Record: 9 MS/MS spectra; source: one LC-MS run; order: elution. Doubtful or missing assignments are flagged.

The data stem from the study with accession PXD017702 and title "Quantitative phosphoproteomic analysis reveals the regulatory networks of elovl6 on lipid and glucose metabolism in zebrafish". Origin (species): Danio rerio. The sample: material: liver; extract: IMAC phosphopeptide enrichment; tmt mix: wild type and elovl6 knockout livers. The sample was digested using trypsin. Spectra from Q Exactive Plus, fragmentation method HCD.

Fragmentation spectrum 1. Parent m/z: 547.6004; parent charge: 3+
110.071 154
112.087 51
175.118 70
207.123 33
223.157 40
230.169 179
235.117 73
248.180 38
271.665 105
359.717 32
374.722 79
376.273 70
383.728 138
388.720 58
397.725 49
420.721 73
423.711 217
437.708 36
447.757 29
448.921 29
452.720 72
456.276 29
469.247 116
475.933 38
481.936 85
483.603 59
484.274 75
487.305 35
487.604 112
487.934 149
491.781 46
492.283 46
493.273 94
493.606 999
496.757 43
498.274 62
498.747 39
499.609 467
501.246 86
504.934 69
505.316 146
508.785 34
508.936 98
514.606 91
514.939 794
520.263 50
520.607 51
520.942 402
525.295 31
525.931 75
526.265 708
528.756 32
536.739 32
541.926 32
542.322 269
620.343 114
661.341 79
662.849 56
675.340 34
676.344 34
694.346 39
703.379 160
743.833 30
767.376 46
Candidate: (tmt)-RSS(ph)PHM(ox)DEK(tmt) [very likely] or (tmt)-RS(ph)SPHM(ox)DEK(tmt) [long shot]
Localization is not certain.
Molecular formula: C59[13C]8H112N17[15N]2O24PS; Precursor error: -0.1 ppm; Species: Danio rerio
Annotated peaks under the best match: imm(H) = 110.071, imm(R-NH3) = 112.087, whole tag = 230.169, b(3)-H3PO4²⁺ = 271.665, y(1) = 376.273, b(5)-H3PO4²⁺ = 388.720, y(5)-CH4SO²⁺ = 420.721, b(5)²⁺ = 437.708, y(5)²⁺ = 452.720, b(2)-NH3 = 456.276, y(6)-CH4SO²⁺ = 469.247, y(2)-H2O = 487.305, y(6)²⁺ = 501.246, y(2) = 505.316, precursor-H3PO4³⁺ = 514.939, precursor-CH4SO³⁺ = 526.265, precursor-NH3³⁺ = 541.926, b(3)-H3PO4 = 542.322, y(3) = 620.343, y(4)-CH4SO = 703.379, y(4) = 767.376

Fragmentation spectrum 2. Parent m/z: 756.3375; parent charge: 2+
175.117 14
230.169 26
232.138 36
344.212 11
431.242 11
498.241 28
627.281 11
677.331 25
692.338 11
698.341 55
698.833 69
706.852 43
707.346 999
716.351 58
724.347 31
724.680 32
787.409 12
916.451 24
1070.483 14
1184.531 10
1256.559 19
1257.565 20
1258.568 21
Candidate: (tmt)-NSS(ph)SISEHEGR [long shot] or (tmt)-NSSS(ph)ISEHEGR [long shot] or (tmt)-NSSSIS(ph)EHEGR [long shot]
Localization is not certain.
Species: Danio rerio
Annotated peaks under the best match: y(1) = 175.117, whole tag = 230.169, y(2) = 232.138, b(1) = 344.212, b(2) = 431.242, y(4) = 498.241, y(5) = 627.281, precursor-H3PO4²⁺ = 707.346, b(6)-H3PO4 = 787.409, b(7)-H3PO4 = 916.451, y(10)-H3PO4 = 1070.483

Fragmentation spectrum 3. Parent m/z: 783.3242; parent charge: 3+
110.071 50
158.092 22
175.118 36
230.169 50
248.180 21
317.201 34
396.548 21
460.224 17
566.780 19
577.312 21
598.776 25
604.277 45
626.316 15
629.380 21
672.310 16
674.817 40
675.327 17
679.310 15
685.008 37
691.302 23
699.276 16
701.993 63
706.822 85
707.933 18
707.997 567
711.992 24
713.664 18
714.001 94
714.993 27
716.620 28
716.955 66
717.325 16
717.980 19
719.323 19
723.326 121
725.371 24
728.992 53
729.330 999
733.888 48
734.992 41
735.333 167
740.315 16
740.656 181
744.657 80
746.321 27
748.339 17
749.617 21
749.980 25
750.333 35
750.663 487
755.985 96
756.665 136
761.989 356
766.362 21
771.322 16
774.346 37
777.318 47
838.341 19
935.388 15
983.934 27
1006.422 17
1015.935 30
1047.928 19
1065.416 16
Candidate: (tmt)-SSGGSM(ox)SGGSRFS(ph)M(ox)SGSGGGGGR [likely]
Annotated peaks: y(1)-NH3 = 158.092, y(1) = 175.118, whole tag = 230.169, b(1) = 317.201, y(6) = 460.224, b(11)²⁺ = 598.776, y(8) = 604.277, b(12)²⁺ = 672.310, y(9) = 691.302, b(13)-H3PO4²⁺ = 706.822, precursor-H3PO4³⁺ = 750.663, precursor-CH4SO³⁺ = 761.989, y(10)-CH4SO = 774.346, precursor-H2O³⁺ = 777.318, y(10) = 838.341

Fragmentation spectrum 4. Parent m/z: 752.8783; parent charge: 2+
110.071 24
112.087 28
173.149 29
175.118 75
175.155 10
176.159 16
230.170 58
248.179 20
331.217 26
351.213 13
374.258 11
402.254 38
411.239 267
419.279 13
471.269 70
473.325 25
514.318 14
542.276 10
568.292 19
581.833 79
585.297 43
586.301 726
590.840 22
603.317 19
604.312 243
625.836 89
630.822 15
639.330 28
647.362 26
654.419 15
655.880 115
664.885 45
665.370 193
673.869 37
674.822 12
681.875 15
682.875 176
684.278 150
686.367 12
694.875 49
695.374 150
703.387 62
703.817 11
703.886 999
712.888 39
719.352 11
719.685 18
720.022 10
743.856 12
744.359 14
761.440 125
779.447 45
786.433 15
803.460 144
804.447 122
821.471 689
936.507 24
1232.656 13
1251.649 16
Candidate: (tmt)-TAS(ph)DPPRPAQR [near certain]
Molecular formula: C57[13C]4H103N19[15N]O22P; Precursor error: +1.5 ppm; Species: Danio rerio
Annotated peaks: imm(R-NH3) = 112.087, y(1) = 175.118, whole tag = 230.170, b(1) = 331.217, internal PPR = 351.213, a(2) = 374.258, b(2) = 402.254, y(7)²⁺ = 411.239, y(4) = 471.269, b(4)-H3PO4 = 586.301, internal PPRPAQ = 647.362, b(4) = 684.278, precursor-H3PO4²⁺ = 703.886, precursor-NH3²⁺ = 744.359, y(7)-NH3 = 804.447, y(7) = 821.471, b(10)-H3PO4 = 1232.656

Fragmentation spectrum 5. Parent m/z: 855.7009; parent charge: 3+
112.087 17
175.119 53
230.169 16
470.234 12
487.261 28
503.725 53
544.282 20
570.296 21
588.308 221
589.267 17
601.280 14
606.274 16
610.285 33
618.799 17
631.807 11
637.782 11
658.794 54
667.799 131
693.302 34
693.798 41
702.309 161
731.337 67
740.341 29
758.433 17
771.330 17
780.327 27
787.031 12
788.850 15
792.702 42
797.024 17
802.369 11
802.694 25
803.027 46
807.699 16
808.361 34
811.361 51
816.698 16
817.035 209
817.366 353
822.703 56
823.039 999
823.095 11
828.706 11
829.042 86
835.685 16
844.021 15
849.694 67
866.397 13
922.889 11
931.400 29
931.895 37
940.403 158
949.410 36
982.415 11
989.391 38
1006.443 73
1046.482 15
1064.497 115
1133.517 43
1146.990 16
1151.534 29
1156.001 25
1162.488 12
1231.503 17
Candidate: (tmt)-C(cam)SEREDGRDS(ph)PTYDTPSQR [near certain]
Molecular formula: C96[13C]4H159N31[15N]O43PS; Precursor error: +0.3 ppm; Species: Danio rerio
Annotated peaks: imm(R-NH3) = 112.087, y(1) = 175.119, whole tag = 230.169, y(4)-NH3 = 470.234, y(4) = 487.261, b(6)²⁺ = 503.725, y(5)-H2O = 570.296, y(5) = 588.308, b(8)-H2O²⁺ = 601.280, b(3) = 606.274, b(8)²⁺ = 610.285, b(9)-H2O²⁺ = 658.794, b(9)²⁺ = 667.799, b(10)-H3PO4²⁺ = 702.309, y(13)-H3PO4²⁺ = 731.337, y(13)²⁺ = 780.327, y(14)-H3PO4²⁺ = 788.850, precursor-H3PO4³⁺ = 823.039, precursor-H2O³⁺ = 849.694, y(7) = 866.397, b(14)-H3PO4²⁺ = 940.403, b(14)²⁺ = 989.391, b(6) = 1006.443, y(9)-H2O = 1046.482, y(9) = 1064.497, y(10)-H3PO4 = 1133.517, b(18)-H3PO4²⁺ = 1146.990, y(10) = 1231.503

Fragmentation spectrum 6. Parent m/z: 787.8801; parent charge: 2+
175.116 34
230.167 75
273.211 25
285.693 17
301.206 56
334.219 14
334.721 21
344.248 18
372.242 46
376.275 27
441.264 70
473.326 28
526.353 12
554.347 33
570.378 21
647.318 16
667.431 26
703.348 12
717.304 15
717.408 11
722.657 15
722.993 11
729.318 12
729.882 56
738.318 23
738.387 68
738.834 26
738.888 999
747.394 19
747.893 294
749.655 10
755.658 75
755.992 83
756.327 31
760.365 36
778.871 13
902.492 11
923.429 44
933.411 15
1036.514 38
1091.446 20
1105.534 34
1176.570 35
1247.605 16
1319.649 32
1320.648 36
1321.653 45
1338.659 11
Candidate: (tmt)-AAS(ph)IYGGAGGQGTR [near certain]
Molecular formula: C60[13C]4H105N19[15N]O24P; Precursor error: +0.2 ppm
Annotated peaks: y(1) = 175.116, whole tag = 230.167, a(1) = 273.211, b(1) = 301.206, a(2) = 344.248, b(2) = 372.242, b(3)-H3PO4 = 441.264, b(4)-H3PO4 = 554.347, y(8) = 703.348, b(5)-H3PO4 = 717.408, precursor-H3PO4²⁺ = 738.888, y(9) = 760.365, precursor-H2O²⁺ = 778.871, b(8)-H3PO4 = 902.492, y(10) = 923.429, y(11) = 1036.514, y(12)-H3PO4 = 1105.534, y(13)-H3PO4 = 1176.570

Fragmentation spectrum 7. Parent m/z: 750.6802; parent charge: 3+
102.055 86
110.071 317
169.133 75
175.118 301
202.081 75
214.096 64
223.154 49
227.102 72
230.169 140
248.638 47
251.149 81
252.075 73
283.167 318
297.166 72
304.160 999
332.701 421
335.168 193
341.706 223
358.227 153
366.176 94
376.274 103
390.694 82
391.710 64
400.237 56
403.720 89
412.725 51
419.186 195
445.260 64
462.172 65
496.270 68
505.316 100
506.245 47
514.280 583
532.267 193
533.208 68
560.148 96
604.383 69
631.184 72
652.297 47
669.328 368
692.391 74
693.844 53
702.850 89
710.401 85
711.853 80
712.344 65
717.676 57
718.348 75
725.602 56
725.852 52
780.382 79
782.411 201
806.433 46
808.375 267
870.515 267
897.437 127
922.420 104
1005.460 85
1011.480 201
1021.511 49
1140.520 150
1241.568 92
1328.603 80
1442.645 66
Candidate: (tmt)-QSS(ph)PVNSTENDIHIDER [near certain]
Molecular formula: C86[13C]4H146N26[15N]O38P; Precursor error: +1.0 ppm; Species: Danio rerio
Annotated peaks: imm(E) = 102.055, imm(H) = 110.071, y(1) = 175.118, internal NS = 202.081, internal IH-CO = 223.154, whole tag = 230.169, internal IH = 251.149, y(2) = 304.160, y(5)²⁺ = 335.168, b(1) = 358.227, internal DIH = 366.176, y(6)²⁺ = 391.710, y(3) = 419.186, b(2) = 445.260, y(8)²⁺ = 506.245, b(3)-H3PO4 = 514.280, y(4) = 532.267, y(5)-NH3 = 652.297, y(5) = 669.328, b(5)-H3PO4 = 710.401, a(5) = 780.382, y(6) = 782.411, b(5) = 808.375, y(7) = 897.437, b(6) = 922.420, y(8) = 1011.480, y(9) = 1140.520, y(10) = 1241.568, y(11) = 1328.603, y(12) = 1442.645

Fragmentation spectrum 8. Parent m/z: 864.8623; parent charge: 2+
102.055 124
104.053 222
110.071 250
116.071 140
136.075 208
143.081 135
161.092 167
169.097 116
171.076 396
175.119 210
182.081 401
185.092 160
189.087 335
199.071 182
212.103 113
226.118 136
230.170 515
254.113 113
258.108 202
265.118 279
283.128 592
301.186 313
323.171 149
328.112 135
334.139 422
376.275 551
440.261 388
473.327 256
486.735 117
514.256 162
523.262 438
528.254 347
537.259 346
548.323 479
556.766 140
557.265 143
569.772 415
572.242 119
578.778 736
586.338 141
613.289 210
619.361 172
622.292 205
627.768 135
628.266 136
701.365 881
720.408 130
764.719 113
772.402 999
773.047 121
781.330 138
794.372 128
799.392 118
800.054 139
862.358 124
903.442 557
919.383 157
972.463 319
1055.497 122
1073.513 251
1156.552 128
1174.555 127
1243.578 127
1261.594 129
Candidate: (tmt)-LNEDAMS(ph)TTSSTY [very likely]
Molecular formula: C65[13C]4H111N15[15N]O31PS; Precursor error: -3.7 ppm; Species: Danio rerio
Annotated peaks: imm(E) = 102.055, imm(M) = 104.053, imm(Y) = 136.075, y(1) = 182.081, whole tag = 230.170, y(2)-H2O = 265.118, y(2) = 283.128, b(3) = 586.338, b(4) = 701.365, b(5) = 772.402, b(6) = 903.442, b(7)-H3PO4 = 972.463, b(8)-H3PO4 = 1073.513, b(9)-H3PO4 = 1174.555, b(10)-H3PO4 = 1261.594

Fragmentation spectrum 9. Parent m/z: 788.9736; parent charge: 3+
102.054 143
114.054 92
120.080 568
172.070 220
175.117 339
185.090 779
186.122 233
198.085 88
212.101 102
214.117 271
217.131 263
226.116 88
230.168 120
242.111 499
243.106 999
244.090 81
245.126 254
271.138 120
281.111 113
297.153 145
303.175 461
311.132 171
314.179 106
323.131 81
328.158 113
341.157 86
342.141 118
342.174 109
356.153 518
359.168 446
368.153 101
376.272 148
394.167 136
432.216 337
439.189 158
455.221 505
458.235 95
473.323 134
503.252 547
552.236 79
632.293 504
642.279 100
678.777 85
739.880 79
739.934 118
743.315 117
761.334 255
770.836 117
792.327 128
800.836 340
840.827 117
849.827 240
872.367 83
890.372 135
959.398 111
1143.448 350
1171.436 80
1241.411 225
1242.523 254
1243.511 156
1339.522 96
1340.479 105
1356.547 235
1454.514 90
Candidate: (ac)-AAGNVNPFNVS(ph)DS(ph)EEEAEQR [near certain]
Molecular formula: C90H139N27O44P2; Precursor error: +1.9 ppm; Species: Danio rerio
Annotated peaks: imm(E) = 102.054, b(1) = 114.054, imm(F) = 120.080, internal GN = 172.070, y(1) = 175.117, b(2) = 185.090, internal NP = 212.101, a(3) = 214.117, internal PF-CO = 217.131, b(3) = 242.111, internal AGN = 243.106, internal PF = 245.126, internal GNV = 271.138, y(2) = 303.175, a(4) = 328.158, internal AGNV = 342.174, b(4) = 356.153, internal NPF = 359.168, y(3) = 432.216, b(5) = 455.221, internal VNPF = 458.235, y(4) = 503.252, b(6)-NH3 = 552.236, y(5) = 632.293, y(6) = 761.334, y(14)-H3PO4²⁺ = 849.827, y(7)-H2O = 872.367, y(7) = 890.372, y(8)-H3PO4 = 959.398, y(10)-H3PO4 = 1241.411, y(11)-H3PO4 = 1340.479